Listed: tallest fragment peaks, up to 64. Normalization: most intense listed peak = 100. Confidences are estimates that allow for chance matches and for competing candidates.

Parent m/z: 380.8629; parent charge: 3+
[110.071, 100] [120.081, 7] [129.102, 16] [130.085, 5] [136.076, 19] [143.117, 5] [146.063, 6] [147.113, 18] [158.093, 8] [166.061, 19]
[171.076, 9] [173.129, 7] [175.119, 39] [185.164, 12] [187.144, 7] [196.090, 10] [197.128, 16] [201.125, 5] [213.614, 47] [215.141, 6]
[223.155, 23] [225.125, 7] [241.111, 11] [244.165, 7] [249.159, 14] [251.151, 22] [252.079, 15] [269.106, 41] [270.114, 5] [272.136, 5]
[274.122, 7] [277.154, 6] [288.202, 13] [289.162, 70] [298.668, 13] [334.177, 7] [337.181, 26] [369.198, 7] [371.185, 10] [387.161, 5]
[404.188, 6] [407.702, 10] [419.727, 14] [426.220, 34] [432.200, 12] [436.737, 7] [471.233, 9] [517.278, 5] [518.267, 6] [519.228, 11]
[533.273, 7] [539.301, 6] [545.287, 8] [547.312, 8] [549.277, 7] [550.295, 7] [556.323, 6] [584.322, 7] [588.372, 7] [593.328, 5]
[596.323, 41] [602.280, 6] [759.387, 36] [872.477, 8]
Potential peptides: {"MHLYGLHGGR": "99%"}
Theoretical neutral mass: 1139.5658 Da
Mass error: +0.9 ppm
Intensity explained: 63%
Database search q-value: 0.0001
Observed mass: 1139.567 Da
Fragment ions:
ion	m/z
imm H	110.071
imm Y	136.076
y(1)-17	158.093
y(1)	175.119
y(4)^2	213.614
internal HL-28	223.155
a(2)	241.111
internal LY-28	249.159
internal HL	251.151
b(2)	269.106
y(3)-17	272.136
internal LY	277.154
y(3)	289.162
y(6)^2	298.668
internal LYG	334.177
y(9)^3	337.181
y(4)	426.220
y(8)^2	436.737
internal HLYG	471.233
y(5)	539.301
y(6)	596.323
b(5)	602.280
y(7)	759.387
y(8)	872.477

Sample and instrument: The material is from Bos taurus. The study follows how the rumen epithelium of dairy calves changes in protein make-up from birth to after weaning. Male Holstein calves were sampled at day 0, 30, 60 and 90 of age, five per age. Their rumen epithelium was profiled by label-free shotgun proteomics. Recorded for this sample: strain: Holstein; material: rumen epithelium. enzyme=trypsin. Instrument = Q Exactive HF; fragmentation = HCD.